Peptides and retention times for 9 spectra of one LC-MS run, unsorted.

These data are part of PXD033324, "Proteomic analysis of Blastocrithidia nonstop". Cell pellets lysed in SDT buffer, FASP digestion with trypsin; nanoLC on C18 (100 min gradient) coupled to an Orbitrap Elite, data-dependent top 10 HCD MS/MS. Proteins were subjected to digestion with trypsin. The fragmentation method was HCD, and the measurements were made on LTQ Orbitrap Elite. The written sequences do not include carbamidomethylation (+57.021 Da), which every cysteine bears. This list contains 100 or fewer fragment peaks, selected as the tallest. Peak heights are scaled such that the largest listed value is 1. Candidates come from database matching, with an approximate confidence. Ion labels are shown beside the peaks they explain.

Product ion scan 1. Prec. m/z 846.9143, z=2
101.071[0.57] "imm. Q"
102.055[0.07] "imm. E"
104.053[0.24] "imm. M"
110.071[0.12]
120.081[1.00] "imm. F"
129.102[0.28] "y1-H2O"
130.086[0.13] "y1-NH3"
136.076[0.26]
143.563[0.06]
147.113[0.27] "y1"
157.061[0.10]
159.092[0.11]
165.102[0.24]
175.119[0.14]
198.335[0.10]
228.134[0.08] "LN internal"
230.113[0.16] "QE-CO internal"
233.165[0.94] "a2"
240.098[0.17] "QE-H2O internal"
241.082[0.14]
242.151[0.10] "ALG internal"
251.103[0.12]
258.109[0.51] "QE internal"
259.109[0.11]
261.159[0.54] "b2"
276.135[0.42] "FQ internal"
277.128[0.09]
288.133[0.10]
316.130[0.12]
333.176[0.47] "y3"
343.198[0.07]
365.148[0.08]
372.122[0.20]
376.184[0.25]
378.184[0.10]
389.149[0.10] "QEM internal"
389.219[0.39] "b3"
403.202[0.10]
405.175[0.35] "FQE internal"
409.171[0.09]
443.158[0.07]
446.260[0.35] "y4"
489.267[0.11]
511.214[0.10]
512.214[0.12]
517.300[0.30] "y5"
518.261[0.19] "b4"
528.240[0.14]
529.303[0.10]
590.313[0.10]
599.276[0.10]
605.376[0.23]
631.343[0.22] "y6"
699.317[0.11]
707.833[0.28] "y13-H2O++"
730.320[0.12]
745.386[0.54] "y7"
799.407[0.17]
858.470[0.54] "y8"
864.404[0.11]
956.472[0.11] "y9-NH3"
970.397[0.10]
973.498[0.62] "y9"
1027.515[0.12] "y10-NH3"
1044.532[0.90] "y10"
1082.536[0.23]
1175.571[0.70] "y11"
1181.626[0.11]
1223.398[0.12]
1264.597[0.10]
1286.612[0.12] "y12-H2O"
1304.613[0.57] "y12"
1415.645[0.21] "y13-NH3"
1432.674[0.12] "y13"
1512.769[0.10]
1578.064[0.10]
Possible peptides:
1) IFQEMADLNNALGEK (confidence 99%)
RT: 73.8 min

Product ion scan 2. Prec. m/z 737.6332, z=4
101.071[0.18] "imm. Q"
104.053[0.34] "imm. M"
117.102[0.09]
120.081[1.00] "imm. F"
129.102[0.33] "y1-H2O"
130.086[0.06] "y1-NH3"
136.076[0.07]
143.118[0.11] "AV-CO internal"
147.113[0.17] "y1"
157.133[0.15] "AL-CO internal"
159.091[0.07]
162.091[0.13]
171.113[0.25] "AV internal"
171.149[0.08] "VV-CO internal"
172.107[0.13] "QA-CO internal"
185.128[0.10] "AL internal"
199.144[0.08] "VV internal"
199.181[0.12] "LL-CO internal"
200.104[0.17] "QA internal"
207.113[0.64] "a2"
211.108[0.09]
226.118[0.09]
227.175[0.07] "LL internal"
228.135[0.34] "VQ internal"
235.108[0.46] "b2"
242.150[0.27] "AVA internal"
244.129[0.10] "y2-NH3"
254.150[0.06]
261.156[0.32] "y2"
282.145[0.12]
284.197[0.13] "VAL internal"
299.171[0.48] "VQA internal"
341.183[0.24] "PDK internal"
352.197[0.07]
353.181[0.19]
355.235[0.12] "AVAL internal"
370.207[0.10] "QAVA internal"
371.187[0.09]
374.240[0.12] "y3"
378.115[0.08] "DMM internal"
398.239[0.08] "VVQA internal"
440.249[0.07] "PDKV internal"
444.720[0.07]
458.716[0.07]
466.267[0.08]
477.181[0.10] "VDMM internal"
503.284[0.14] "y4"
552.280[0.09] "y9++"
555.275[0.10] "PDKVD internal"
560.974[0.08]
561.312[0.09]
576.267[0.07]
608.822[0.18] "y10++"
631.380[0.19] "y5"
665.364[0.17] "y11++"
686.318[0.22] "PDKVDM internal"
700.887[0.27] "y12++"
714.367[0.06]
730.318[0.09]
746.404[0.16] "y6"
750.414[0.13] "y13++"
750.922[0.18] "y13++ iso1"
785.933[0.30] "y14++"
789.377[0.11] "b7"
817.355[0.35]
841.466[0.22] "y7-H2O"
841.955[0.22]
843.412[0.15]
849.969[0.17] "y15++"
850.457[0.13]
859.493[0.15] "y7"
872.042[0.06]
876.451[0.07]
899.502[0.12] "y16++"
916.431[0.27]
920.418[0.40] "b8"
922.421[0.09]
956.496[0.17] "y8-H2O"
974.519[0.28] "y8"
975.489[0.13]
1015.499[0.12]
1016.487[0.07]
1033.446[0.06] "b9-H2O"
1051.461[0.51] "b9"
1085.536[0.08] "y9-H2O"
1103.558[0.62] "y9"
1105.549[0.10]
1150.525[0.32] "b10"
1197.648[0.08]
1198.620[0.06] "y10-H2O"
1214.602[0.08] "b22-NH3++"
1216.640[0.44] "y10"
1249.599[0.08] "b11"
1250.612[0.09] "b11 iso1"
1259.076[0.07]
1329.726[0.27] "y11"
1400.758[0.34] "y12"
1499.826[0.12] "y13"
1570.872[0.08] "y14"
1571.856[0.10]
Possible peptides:
1) FSPDKVDMMVVQAVALLEDLDKEINK (confidence 99%)
RT: 102.6 min

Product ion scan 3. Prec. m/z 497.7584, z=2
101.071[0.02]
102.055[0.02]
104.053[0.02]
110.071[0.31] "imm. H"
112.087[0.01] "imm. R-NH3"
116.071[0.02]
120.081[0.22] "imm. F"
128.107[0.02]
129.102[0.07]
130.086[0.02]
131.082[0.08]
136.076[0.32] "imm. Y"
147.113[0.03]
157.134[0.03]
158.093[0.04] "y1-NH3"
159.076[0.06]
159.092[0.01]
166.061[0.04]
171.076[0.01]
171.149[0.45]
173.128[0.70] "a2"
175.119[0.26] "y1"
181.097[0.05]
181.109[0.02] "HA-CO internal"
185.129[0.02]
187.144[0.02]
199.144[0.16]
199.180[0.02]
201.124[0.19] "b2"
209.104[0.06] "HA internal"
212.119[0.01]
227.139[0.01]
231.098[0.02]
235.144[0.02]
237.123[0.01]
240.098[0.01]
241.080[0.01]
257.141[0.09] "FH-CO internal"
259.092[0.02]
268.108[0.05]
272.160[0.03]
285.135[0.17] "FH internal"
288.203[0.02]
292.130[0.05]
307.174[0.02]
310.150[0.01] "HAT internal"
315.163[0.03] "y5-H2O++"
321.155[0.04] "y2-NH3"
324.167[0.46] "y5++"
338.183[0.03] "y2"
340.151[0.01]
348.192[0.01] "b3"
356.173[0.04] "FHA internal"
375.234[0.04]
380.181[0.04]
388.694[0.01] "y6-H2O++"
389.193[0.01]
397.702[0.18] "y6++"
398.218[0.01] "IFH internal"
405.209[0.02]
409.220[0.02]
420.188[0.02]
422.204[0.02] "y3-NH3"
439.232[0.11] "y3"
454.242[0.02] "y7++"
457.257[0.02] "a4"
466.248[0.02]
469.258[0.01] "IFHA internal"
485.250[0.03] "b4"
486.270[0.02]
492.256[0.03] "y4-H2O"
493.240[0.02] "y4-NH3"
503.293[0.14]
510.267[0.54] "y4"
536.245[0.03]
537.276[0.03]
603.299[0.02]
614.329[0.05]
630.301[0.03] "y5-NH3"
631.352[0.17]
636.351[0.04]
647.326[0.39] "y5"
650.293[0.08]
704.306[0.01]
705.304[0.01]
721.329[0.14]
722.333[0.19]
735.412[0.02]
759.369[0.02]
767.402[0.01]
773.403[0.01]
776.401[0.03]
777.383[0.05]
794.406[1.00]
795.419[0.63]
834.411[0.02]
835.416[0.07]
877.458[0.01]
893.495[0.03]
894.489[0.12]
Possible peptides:
1) SIFHATYR (confidence 99%)
RT: 39.1 min

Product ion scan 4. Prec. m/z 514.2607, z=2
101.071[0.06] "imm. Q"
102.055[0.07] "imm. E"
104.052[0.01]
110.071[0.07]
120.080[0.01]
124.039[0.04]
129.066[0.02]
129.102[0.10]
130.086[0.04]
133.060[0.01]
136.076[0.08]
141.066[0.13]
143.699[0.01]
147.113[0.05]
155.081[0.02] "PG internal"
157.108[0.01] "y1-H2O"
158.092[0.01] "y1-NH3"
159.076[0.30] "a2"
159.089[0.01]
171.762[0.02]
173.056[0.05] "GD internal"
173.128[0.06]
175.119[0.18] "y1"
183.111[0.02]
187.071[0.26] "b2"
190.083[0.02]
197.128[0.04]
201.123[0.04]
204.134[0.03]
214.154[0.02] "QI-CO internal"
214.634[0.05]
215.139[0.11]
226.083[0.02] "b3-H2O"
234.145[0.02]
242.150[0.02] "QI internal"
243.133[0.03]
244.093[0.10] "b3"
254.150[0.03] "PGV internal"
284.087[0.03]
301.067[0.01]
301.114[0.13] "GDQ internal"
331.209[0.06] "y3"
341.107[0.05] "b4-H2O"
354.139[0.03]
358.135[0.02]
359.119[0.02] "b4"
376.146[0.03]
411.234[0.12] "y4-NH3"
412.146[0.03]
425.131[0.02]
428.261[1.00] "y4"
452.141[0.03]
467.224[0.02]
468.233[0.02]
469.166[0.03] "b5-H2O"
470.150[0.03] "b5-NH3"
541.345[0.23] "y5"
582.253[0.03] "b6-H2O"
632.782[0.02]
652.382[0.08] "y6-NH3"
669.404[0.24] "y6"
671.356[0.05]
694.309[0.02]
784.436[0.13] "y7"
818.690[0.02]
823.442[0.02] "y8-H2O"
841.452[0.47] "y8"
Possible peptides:
1) GEGDQIPGVR (confidence 99%)
RT: 43.9 min

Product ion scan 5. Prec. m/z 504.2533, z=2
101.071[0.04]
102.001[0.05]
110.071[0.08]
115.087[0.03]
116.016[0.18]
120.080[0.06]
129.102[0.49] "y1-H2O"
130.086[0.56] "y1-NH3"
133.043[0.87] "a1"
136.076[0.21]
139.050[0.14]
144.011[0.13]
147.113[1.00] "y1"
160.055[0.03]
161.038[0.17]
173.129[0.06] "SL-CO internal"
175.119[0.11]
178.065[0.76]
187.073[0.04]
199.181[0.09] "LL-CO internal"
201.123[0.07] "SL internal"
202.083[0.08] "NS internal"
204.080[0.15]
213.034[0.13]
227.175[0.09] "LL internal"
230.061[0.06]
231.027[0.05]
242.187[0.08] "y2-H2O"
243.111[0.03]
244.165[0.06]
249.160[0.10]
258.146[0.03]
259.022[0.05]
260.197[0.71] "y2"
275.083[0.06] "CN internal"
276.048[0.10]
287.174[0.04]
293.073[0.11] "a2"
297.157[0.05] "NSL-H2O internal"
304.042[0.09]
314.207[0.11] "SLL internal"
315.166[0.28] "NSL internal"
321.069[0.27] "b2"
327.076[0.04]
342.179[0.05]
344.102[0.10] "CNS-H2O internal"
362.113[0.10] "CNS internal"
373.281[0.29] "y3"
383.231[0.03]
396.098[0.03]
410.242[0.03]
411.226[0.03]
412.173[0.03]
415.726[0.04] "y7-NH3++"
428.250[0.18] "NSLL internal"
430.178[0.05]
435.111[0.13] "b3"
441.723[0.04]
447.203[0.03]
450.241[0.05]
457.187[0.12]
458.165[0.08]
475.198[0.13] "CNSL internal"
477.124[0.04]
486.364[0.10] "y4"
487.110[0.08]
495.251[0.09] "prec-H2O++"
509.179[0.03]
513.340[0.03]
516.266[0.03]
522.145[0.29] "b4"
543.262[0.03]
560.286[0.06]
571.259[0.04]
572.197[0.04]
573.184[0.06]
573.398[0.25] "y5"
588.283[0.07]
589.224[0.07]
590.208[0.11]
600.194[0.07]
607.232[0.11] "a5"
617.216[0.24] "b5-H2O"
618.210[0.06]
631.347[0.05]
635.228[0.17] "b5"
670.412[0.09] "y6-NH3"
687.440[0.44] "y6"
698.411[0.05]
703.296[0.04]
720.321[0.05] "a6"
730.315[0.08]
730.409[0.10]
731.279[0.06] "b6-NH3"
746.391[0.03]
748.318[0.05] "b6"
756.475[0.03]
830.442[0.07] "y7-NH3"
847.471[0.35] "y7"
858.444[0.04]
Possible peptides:
1) CCNSLLLK (confidence 99%)
RT: 47.6 min

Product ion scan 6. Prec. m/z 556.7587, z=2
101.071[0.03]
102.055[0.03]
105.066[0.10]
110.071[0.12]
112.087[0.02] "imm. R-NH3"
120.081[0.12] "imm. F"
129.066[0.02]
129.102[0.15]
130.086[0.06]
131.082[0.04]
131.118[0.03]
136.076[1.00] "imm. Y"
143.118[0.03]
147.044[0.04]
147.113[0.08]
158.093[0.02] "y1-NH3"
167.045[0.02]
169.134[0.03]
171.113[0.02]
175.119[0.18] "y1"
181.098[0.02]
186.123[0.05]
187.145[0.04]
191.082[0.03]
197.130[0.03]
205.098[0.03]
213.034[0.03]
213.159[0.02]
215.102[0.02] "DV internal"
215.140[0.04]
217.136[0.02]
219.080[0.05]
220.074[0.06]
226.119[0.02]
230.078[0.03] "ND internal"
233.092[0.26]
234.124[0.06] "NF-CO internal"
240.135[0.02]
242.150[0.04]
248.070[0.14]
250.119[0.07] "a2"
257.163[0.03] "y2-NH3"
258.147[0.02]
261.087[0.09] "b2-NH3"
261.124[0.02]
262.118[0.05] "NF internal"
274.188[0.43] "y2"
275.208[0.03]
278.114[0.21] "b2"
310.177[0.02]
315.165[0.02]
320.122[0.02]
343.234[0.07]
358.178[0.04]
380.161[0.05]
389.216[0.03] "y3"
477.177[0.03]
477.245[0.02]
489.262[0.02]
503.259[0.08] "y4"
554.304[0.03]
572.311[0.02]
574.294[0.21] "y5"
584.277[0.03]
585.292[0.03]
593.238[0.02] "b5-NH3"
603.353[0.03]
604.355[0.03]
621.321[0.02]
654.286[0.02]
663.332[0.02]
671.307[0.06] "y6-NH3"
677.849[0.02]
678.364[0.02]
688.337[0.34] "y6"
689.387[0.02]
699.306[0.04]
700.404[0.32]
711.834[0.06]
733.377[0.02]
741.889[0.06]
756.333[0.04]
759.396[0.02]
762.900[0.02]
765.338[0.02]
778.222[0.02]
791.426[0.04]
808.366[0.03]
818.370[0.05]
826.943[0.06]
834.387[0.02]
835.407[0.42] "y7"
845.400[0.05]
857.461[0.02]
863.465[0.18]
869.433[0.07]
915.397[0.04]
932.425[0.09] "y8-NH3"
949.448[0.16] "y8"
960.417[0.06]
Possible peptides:
1) YNFNANDVR (confidence 99%)
RT: 47.0 min

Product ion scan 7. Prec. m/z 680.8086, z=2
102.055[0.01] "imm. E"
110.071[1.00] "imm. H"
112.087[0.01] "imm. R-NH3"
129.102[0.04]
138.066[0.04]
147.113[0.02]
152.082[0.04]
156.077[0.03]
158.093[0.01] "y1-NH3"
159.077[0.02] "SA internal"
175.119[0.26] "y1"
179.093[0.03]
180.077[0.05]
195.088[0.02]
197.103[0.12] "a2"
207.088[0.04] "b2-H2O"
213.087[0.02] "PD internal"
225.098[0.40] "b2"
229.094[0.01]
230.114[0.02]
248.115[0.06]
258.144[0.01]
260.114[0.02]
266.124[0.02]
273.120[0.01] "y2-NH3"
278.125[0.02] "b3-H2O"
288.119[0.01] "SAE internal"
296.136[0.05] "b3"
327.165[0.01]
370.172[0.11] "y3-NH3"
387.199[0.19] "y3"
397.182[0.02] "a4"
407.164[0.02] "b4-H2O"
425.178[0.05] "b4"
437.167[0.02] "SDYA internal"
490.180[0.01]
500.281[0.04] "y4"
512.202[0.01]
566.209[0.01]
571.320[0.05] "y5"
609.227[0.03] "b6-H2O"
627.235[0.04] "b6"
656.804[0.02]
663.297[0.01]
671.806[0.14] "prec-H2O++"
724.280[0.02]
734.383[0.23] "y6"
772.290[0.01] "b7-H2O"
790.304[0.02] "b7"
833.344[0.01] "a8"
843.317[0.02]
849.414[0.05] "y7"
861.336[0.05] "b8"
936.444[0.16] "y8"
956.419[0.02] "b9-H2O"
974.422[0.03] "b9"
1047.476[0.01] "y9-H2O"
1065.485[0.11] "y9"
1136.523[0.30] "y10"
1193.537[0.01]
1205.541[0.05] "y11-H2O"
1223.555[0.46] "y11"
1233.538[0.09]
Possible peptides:
1) HSAESDYAIPDR (confidence 99%)
RT: 39.2 min

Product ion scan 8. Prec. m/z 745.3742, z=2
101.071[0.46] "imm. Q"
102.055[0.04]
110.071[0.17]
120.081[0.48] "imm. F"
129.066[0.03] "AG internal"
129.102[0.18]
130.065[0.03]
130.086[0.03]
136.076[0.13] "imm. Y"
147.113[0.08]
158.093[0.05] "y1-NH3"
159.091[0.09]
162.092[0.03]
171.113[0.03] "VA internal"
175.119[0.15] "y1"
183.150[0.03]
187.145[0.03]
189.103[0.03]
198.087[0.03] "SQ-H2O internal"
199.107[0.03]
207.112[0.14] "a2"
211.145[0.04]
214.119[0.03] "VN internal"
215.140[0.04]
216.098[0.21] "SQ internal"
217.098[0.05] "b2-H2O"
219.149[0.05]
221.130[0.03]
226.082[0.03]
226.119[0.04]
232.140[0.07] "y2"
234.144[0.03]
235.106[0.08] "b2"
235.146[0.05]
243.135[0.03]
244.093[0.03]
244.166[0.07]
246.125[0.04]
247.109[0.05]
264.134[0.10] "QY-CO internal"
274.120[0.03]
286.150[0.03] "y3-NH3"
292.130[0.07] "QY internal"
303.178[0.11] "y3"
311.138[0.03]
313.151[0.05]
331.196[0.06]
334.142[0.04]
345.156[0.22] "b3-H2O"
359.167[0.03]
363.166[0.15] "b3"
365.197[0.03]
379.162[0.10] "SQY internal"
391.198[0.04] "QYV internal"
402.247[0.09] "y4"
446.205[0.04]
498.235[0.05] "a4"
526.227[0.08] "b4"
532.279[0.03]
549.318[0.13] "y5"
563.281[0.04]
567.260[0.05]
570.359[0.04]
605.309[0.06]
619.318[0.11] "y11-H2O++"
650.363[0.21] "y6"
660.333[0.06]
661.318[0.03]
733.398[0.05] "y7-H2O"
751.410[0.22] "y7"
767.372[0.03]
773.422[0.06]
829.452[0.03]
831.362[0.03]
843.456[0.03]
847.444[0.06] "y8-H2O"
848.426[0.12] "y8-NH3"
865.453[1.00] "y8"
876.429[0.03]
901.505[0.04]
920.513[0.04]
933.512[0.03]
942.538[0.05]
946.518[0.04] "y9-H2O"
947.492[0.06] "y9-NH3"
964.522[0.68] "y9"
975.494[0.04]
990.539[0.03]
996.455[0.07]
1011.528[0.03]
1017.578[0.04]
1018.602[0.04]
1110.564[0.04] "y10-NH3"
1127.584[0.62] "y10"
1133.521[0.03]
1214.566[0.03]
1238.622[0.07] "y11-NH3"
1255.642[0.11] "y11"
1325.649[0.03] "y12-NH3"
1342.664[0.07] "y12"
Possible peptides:
1) FSQYVNTTFVAGR (confidence 99%)
RT: 60.9 min

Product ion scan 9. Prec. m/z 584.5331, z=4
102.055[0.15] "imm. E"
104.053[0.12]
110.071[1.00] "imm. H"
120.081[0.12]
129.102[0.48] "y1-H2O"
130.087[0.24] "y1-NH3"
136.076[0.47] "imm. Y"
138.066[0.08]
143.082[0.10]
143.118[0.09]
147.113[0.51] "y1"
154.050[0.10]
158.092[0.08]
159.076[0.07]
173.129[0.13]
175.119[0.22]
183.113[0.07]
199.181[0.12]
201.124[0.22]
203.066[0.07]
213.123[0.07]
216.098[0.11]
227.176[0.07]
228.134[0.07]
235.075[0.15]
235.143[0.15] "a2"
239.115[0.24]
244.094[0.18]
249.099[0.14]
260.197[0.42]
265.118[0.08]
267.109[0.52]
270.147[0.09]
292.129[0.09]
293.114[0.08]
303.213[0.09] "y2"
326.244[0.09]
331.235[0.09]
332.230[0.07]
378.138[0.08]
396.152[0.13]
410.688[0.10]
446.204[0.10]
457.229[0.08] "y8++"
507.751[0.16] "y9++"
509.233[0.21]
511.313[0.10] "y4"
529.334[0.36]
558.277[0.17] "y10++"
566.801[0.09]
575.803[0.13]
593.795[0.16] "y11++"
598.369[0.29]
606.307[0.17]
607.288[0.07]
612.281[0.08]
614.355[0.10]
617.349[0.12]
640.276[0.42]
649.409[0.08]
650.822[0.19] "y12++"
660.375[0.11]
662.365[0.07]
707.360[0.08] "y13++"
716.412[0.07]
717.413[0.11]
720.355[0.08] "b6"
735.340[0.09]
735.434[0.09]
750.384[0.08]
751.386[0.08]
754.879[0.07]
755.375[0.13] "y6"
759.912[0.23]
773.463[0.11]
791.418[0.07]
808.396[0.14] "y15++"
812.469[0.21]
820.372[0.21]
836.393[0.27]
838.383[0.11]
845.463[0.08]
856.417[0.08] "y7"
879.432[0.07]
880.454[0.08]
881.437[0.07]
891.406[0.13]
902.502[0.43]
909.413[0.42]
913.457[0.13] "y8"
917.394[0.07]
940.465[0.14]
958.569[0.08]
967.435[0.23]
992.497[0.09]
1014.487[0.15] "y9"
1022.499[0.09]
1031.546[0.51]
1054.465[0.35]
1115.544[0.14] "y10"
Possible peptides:
1) VYETNLSDLNATTGTEDAHRK (confidence 99%)
RT: 47.2 min